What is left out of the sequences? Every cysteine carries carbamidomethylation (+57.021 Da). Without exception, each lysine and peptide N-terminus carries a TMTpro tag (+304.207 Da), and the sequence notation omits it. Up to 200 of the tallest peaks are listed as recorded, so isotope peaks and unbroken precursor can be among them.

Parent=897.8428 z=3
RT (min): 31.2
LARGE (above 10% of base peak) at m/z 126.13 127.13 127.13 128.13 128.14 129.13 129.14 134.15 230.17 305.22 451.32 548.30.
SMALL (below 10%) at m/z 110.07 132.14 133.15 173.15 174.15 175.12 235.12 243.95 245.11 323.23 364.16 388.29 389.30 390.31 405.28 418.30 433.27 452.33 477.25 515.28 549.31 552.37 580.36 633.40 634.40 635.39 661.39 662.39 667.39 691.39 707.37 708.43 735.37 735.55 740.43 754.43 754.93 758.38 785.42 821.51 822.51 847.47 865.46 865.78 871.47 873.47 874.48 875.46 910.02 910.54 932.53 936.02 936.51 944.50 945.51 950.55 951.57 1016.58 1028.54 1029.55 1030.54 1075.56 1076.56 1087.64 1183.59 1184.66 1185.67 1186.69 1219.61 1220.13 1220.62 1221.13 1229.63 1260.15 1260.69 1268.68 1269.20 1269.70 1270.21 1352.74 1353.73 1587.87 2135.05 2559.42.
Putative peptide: QDLPDAMKPHEIQEK
Assignment confidence: very high, 99%
Calculated mass: 2690.4883 Da
Bonds covered: 11 of 14
Species: Mus musculus
Observed mass: 2690.507 Da
Order taken from the database: P4-D5, M7-K8, P9-H10
Fragment assignments:
| m/z | ion |
|---|---|
| 451.32 | y1 |
| 580.36 | y2 |
| 708.43 | y3 |
| 821.51 | y4 |
| 950.55 | y5 |
| 1184.66 | y7 |
| 910.02 | y10++ |
| 433.27 | b1 |
| 548.30 | b2 |
| 661.39 | b3 |
| 873.47 | b5 |
| 944.50 | b6 |
| 754.43 | b8++ |
| 691.39 | y3-NH3 |
| 932.53 | y5-H2O |
| 740.43 | b4-H2O |
| 1587.87 | b9-NH3 |
| 405.28 | a1 |
| 633.40 | a3 |
| 235.12 | internal-PH |
| 364.16 | internal-PHE |
| 477.25 | internal-PHEI |
| 635.39 | internal-AMK |
| 847.47 | internal-PDAMK |
| 110.07 | imm(H) |
| 305.22 | whole tag |
| 126.13 | reporter ion |
| 127.13 | reporter ion |
| 127.13 | reporter ion |
| 128.13 | reporter ion |
| 128.14 | reporter ion |
| 129.13 | reporter ion |
| 129.14 | reporter ion |
| 132.14 | reporter ion |
| 133.15 | reporter ion |
| 134.15 | reporter ion |
| 452.33 | y1 13C |
| 549.31 | b2 13C |
| 634.40 | a3 13C |
| 662.39 | b3 13C |
| 754.93 | b8++ 13C |
| 822.51 | y4 13C |
| 874.48 | b5 13C |
| 945.51 | b6 13C |
| 1185.67 | y7 13C |

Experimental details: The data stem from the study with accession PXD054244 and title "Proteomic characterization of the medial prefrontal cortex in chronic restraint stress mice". organism=Mus musculus. The sample: material: medial prefrontal cortex. Protease used: trypsin. Measurements were performed with Orbitrap Fusion Lumos as the instrument.